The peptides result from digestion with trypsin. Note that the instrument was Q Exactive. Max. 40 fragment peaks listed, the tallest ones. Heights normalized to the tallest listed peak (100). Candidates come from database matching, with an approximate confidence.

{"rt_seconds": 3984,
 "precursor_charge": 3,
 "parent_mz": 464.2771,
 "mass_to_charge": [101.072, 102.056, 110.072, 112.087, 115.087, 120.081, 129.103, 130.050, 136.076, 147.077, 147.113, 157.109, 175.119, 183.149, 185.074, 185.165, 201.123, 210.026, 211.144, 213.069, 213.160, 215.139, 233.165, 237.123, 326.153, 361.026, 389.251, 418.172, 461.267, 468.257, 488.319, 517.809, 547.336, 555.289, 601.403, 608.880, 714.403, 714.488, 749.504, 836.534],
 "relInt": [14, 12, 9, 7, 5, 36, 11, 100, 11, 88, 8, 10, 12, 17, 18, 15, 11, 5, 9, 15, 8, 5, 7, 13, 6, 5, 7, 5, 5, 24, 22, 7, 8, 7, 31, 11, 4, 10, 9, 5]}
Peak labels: 147.077 -> y1 +Q, 836.534 -> y7, 468.257 -> b4, 555.289 -> b5 +S, 461.267 -> b8^2 +PLR, 517.809 -> b9^2 +L, 130.050 -> y1-NH3, 101.072 -> Q immonium, 112.087 -> R-NH3 immonium
Best match: RPVDSPLRLPLQ
Estimated confidence: highly likely, 85%
Other candidates: none in contention
Modifications: none
Molecular formula: C62H107N19O17
Cleavages seen: 5 of 11
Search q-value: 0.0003
Termini: one end was not made by the enzyme